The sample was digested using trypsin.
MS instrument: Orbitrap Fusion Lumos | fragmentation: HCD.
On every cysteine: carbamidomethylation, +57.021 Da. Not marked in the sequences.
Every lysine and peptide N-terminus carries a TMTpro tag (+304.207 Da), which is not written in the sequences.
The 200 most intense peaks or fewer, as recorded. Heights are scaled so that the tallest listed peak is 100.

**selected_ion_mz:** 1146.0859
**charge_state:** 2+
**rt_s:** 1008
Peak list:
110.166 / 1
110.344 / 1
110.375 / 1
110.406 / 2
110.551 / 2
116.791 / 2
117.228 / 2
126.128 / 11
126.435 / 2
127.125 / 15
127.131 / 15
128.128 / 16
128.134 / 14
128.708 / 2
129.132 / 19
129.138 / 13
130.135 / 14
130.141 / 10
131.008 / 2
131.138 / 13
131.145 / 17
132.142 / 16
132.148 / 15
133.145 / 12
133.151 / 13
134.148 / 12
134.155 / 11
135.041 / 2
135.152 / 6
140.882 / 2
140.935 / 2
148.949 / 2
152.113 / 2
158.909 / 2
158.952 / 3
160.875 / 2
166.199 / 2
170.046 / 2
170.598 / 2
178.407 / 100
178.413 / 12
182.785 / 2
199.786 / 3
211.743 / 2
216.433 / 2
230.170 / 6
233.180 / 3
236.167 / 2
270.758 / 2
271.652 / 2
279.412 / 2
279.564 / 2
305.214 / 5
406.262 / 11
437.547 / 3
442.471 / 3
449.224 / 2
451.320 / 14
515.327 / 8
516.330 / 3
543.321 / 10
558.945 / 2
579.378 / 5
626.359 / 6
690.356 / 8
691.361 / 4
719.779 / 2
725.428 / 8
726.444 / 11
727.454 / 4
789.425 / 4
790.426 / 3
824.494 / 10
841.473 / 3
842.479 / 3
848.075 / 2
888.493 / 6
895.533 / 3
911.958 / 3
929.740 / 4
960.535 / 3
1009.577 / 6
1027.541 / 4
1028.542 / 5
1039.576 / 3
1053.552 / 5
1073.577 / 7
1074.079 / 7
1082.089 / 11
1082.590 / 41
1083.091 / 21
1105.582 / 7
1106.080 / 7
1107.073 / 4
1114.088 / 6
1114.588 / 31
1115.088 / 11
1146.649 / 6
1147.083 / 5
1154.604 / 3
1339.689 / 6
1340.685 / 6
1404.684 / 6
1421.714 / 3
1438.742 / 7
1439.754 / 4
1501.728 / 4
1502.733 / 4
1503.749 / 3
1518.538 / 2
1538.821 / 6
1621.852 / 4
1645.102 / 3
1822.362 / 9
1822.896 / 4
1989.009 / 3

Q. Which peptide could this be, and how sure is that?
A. THM(+15.99)VVANTM(+15.99)EDFQK
Assignment confidence: very high, 99%
Other candidates: none

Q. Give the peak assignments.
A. 129.132 = reporter | 131.145 = reporter | 132.142 = reporter | 128.128 = reporter | 127.125 = reporter | 127.131 = reporter | 132.148 = reporter | 130.135 = reporter | 451.320 = y1+ | 128.134 = reporter | 131.138 = reporter | 133.151 = reporter | 129.138 = reporter | 133.145 = reporter | 134.148 = reporter | 406.262 = b1+ | 726.444 = y3+ | 126.128 = reporter | 134.155 = reporter | 543.321 = b2+ | 824.494 = b5-CH4SO+ | 130.141 = reporter | 725.428 = b4-CH4SO+ | 515.327 = a2+ | 690.356 = b3+ | 1438.742 = y10-CH4SO+ | 1073.577 = b7+ | 888.493 = b5+ | 1114.088 = parent-CH4SO++ | 626.359 = b3-CH4SO+ | 1009.577 = b7-CH4SO+ | 1340.685 = y9-CH4SO+ 13C | 1339.689 = y9-CH4SO+ | 135.152 = reporter | 579.378 = y2+ | 305.214 = cleaved tag | 1053.552 = y6-CH4SO+ | 789.425 = b4+ | 1502.733 = b11-CH4SO+ 13C | 691.361 = b3+ 13C | 727.454 = y3+ 13C | 1439.754 = y10-CH4SO+ 13C | 1501.728 = b11-CH4SO+ | 1503.749 = b11-CH4SO+ 13C2 | 1154.604 = y7-CH4SO+ | 842.479 = y4+ 13C | 841.473 = y4+ | 790.426 = b4+ 13C | 895.533 = b6-CH4SO+ | 516.330 = a2+ 13C

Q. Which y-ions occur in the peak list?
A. y1, y2, y3 and y4.